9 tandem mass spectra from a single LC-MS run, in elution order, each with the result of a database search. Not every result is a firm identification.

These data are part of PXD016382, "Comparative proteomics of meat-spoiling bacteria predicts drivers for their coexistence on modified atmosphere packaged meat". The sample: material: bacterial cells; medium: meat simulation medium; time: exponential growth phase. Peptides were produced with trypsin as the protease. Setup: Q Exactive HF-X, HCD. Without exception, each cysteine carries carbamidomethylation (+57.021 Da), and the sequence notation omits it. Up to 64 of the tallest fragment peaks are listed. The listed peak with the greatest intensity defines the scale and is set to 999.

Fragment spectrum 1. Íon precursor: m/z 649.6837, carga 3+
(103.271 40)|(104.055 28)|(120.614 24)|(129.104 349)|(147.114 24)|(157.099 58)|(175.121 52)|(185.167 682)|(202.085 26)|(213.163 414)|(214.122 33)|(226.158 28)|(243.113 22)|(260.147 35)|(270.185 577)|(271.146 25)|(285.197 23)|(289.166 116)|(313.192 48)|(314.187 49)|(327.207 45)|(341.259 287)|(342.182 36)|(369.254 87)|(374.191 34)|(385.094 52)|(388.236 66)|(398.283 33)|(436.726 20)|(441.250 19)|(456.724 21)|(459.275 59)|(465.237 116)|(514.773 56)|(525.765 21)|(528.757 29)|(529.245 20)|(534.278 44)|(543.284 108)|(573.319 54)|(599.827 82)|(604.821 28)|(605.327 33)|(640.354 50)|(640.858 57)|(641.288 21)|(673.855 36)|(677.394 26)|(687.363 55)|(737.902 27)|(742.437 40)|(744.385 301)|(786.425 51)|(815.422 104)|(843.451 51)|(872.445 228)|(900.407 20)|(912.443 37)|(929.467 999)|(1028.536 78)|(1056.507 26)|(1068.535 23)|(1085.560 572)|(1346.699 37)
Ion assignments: -
Rank 1: none found
Measured neutral mass: 1946.029 Da

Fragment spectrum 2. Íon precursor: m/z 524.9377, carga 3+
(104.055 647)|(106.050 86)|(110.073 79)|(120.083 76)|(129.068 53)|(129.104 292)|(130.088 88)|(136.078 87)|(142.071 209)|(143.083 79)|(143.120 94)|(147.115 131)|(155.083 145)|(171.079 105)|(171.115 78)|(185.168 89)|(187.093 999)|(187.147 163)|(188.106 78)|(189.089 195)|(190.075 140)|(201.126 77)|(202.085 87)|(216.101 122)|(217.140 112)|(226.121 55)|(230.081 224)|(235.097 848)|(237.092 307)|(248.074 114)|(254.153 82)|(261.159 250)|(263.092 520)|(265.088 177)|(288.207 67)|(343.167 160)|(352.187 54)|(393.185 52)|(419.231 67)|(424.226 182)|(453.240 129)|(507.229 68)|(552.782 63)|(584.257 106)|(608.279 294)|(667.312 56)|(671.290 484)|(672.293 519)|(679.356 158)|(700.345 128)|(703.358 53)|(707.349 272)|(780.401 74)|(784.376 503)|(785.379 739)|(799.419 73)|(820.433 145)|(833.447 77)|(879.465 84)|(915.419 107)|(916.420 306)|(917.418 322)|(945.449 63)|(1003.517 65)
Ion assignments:
147.115: y1 +K
419.231: y5
700.345: y8 +GSH
799.419: y9 +V
1003.517: y11 +GF
552.782: y12 2+ +T
679.356: y15 2+ +PGV
453.240: y15 3+
216.101: b2 +NT
129.104: y1-H2O
130.088: y1-NH3
188.106: a2
110.073: immonium H
120.083: immonium F
Rank 1: NTPGVTGFVGSHGAGSK
How sure: 90%
PTMs: none
Theoretical neutral mass: 1571.7692 Da
Matched intensity: 13%
Measured neutral mass: 1571.791 Da
Stretches of unproven order: N1-T2, P3-V5, G7-F8, G10-H12, G13-S16

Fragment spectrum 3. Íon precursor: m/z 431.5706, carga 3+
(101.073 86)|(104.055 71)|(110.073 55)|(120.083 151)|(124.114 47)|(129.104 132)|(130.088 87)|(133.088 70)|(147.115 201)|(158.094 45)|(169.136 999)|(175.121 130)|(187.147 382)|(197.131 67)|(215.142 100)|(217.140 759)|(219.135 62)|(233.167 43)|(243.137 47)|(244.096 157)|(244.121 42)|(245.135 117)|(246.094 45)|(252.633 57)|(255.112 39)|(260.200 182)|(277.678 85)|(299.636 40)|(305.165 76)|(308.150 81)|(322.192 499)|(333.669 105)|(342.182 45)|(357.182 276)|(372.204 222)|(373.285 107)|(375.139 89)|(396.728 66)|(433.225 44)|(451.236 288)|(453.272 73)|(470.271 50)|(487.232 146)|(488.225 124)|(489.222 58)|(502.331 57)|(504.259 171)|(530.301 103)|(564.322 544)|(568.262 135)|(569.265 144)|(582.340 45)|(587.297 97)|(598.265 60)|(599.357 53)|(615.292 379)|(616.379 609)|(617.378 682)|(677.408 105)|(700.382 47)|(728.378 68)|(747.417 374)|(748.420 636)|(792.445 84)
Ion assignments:
175.121: y1 +R
322.192: y2 +F
451.236: y3 +E
564.322: y4 +L
677.408: y5 +L
487.232: b4
244.121: b4 2+
615.292: b5 +Q
308.150: b5 2+
728.378: b6 +L
158.094: y1-NH3
305.165: y2-NH3
433.225: y3-H2O
255.112: b2-NH3
598.265: b5-NH3
299.636: b5-NH3 2+
587.297: a5
700.382: a6
372.204: internal-RTN
101.073: immonium Q
120.083: immonium F
Rank 1: DRTNQLLEFR via the M+1 peak
How sure: 99%
PTMs: none
Theoretical neutral mass: 1290.6680 Da
Matched intensity: 29%
Measured neutral mass: 1291.690 Da (M+1 peak)
Stretches of unproven order: D1-N4

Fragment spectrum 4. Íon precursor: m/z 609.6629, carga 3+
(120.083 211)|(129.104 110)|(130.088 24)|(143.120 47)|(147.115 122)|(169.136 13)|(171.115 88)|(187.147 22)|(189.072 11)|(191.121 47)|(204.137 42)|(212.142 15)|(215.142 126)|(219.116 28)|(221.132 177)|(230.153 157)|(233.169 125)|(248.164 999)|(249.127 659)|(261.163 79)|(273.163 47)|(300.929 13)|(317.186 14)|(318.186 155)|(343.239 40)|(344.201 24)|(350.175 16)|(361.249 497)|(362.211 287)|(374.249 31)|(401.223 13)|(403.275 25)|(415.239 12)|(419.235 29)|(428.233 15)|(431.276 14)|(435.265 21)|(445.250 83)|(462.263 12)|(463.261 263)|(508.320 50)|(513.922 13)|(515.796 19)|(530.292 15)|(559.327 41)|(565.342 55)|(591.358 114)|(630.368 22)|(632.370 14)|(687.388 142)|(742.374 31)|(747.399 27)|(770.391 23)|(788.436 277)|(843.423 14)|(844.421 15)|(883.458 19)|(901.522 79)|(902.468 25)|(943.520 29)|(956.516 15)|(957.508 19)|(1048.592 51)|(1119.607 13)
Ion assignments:
147.115: y1 +K
462.263: y4 +VTD
632.370: y6 +GI
747.399: y7 +D
943.520: y9 +PV
219.116: b2 +AF
883.458: b8
129.104: y1-H2O
130.088: y1-NH3
463.261: y9-H2O 2+
191.121: a2
120.083: immonium F
Rank 1: AFQTAHNLPVDGIVTDK via the M+1 peak
How sure: 80%
Measured neutral mass: 1825.967 Da (M+1 peak)

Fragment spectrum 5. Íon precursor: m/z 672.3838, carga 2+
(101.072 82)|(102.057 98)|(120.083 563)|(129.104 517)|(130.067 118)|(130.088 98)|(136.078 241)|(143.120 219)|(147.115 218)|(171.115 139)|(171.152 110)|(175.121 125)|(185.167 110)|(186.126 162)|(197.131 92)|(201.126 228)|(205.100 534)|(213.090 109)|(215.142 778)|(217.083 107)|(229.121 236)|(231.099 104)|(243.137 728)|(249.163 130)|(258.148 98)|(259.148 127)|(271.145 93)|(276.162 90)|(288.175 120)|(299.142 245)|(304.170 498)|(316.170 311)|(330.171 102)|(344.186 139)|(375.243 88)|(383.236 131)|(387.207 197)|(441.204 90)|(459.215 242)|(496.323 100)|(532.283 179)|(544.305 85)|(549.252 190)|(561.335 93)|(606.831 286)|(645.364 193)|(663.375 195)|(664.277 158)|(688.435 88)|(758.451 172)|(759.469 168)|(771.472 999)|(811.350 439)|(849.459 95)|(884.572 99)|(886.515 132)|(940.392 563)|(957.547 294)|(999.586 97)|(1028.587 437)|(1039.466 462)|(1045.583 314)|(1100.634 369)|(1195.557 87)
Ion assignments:
147.115: y1 +K
276.162: y2 +E
561.335: y5 +TAI
771.472: y7 +PL
999.586: y9 +DI
1100.634: y10 +T
243.137: b2 +IE
344.186: b3 +T
459.215: b4 +D
129.104: y1-H2O
130.088: y1-NH3
258.148: y2-H2O
544.305: y5-NH3
606.831: y11-NH3 2+
441.204: b4-H2O
215.142: a2
663.375: p-NH3 2+
330.171: internal-TDI
383.236: internal-PLTA
496.323: internal-PLTAI
102.057: immonium E
Rank 1: IETDIPLTAIEK via the M+1 peak
How sure: 99%
PTMs: none
Theoretical neutral mass: 1341.7391 Da
Matched intensity: 38%
Measured neutral mass: 1342.753 Da (M+1 peak)
Stretches of unproven order: I1-E2, P6-L7, T8-I10

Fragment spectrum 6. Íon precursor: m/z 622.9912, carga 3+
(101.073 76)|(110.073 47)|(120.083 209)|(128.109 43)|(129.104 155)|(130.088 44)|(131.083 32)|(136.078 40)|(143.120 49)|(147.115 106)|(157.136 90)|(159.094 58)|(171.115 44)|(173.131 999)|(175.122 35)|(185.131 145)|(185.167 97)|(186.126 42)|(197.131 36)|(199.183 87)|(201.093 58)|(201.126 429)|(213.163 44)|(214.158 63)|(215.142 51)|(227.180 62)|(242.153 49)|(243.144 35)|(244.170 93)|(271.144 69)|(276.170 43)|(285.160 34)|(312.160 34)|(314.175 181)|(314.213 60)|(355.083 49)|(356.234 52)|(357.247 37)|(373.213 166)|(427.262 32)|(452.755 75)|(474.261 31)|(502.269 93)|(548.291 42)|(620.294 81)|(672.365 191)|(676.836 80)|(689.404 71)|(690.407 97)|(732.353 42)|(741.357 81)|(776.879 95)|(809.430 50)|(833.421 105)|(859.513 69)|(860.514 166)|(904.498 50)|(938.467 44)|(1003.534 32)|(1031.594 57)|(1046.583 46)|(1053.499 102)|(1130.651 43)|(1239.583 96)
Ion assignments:
147.115: y1 +K
373.213: y3 +PE
474.261: y4 +T
672.365: y6 +PT
809.430: y7 +H
938.467: y8 +E
1053.499: y9 +D
1239.583: y10 +W
620.294: y10 2+
676.836: y11 2+ +L
741.357: y12 2+ +E
776.879: y13 2+ +A
833.421: y14 2+ +L
201.126: b2 +TV
314.213: b3 +L
129.104: y1-H2O
130.088: y1-NH3
732.353: y12-H2O 2+
173.131: a2
157.136: internal-LA-CO
185.131: internal-LA
185.167: internal-VL-CO
213.163: internal-VL
314.175: internal-LAE
427.262: internal-LAEL
110.073: immonium H
159.094: immonium W
Rank 1: TVLAELWDEHPTTPEK via the M+1 peak
How sure: 99%
PTMs: none
Theoretical neutral mass: 1864.9207 Da
Matched intensity: 62%
Measured neutral mass: 1865.952 Da (M+1 peak)
Stretches of unproven order: T1-V2, P11-T12, P14-E15

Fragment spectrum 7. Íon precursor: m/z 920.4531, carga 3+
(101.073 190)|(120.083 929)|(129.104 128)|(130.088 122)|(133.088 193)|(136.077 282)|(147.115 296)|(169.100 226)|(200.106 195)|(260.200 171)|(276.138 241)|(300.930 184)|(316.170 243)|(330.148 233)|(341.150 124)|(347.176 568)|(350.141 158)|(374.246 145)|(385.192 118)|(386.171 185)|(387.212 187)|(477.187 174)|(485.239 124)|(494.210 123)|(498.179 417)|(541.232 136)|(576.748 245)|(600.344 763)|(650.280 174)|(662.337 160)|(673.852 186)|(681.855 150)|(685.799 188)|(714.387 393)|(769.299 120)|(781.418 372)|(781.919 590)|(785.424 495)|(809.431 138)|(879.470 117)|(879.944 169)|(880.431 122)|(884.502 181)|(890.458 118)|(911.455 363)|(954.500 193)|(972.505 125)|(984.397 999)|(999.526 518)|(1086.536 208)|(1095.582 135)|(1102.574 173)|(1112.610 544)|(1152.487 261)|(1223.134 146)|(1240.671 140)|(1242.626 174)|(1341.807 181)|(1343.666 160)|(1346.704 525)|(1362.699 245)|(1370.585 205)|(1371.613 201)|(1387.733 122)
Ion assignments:
147.115: y1 +K
260.200: y2 +I
374.246: y3 +N
600.344: y5 +PE
714.387: y6 +N
785.424: y7 +A
884.502: y8 +V
999.526: y9 +D
1112.610: y10 +L
1240.671: y11 +Q
1387.733: y12 +F
769.299: b6
984.397: b9 +SGA
541.232: b10 2+ +P
1152.487: b11 +A
576.748: b11 2+
650.280: b12 2+ +F
1370.585: b13 +A
685.799: b13 2+
129.104: y1-H2O
130.088: y1-NH3
1095.582: y10-NH3
169.100: internal-AP
276.138: internal-FQ
316.170: internal-PAF
341.150: internal-NPE
347.176: internal-AFQ
662.337: internal-PAFAFQ
101.073: immonium Q
120.083: immonium F
Rank 1: HNCEDLSGAPAFAFQLDVANPENIK via the M+2 peak
How sure: 99%
PTMs: only the fixed ones
Theoretical neutral mass: 2756.2864 Da
Matched intensity: 56%
Measured neutral mass: 2758.337 Da (M+2 peak)
Stretches of unproven order: H1-L6, S7-A9, P21-E22

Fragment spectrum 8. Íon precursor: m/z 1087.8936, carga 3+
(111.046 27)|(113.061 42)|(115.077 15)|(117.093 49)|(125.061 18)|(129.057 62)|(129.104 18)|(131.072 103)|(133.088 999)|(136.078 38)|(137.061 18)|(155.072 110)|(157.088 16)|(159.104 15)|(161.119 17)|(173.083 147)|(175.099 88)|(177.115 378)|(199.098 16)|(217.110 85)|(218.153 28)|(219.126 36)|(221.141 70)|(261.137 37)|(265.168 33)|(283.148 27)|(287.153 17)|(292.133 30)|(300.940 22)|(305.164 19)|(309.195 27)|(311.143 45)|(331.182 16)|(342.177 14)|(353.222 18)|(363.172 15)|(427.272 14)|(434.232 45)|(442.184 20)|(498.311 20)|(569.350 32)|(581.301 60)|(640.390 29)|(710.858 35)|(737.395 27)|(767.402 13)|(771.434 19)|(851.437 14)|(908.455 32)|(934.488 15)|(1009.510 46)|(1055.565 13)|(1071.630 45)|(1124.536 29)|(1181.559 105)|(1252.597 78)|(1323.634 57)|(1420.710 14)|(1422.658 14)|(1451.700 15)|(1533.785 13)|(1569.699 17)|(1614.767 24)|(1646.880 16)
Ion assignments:
218.153: y2 +AK
434.232: y4 +SE
581.301: y5 +F
737.395: y7 +GV
851.437: y8 +N
908.455: y9 +G
1009.510: y10 +T
1124.536: y11 +D
1181.559: y12 +G
1252.597: y13 +A
1323.634: y14 +A
1451.700: y15 +Q
1614.767: y16 +Y
427.272: b4
498.311: b5 +A
569.350: b6 +A
640.390: b7 +A
771.434: b8 +M
934.488: b9 +Y
1420.710: b14
710.858: b14 2+
1533.785: b15 +I
767.402: b15 2+
1646.880: b16 +I
129.104: y1-H2O
363.172: internal-YQA
136.078: immonium Y
Rank 1: GKQLAAAMYNSGIDIIYQAAGDTGNGVFSEAK via the M+1 peak
How sure: 90%
PTMs: none
Theoretical neutral mass: 3259.5819 Da
Matched intensity: 24%
Measured neutral mass: 3260.659 Da (M+1 peak)
Stretches of unproven order: G1-L4, N10-D14, G26-V27, S29-E30, A31-K32

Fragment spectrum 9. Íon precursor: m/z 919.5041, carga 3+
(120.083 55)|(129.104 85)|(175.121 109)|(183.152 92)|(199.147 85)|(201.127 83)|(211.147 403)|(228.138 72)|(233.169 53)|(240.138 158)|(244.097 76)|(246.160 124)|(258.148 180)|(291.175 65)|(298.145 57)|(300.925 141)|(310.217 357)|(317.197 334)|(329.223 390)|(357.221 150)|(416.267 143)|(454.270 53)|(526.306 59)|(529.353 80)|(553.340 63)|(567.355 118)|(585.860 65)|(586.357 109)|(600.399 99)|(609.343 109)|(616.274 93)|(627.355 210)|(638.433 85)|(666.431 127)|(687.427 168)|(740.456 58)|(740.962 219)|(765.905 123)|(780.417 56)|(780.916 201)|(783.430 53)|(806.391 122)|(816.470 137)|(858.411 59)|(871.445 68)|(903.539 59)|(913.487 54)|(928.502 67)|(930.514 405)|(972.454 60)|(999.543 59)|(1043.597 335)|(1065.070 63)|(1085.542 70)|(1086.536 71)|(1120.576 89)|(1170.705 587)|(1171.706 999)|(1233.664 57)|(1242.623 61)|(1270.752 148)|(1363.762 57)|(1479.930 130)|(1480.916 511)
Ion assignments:
175.121: y1 +R
246.160: y2 +A
317.197: y3 +A
416.267: y4 +V
529.353: y5 +L
687.427: y7 +SA
816.470: y8 +E
930.514: y9 +N
1043.597: y10 +L
199.147: b2 +VV
526.306: b5 +AQQ
627.355: b6 +T
928.502: b9 +PGF
999.543: b10 +A
1242.623: b13 +GAD
913.487: y9-NH3
609.343: b6-H2O
244.097: internal-GAD
120.083: immonium F
Rank 1: VVAQQTPGFAGADLENLLNESALVAAR via the M+2 peak
How sure: 98%
PTMs: none
Theoretical neutral mass: 2753.4348 Da
Matched intensity: 28%
Measured neutral mass: 2755.490 Da (M+2 peak)
Stretches of unproven order: A3-Q5, P7-F9, G11-D13, L14-L17, S21-A22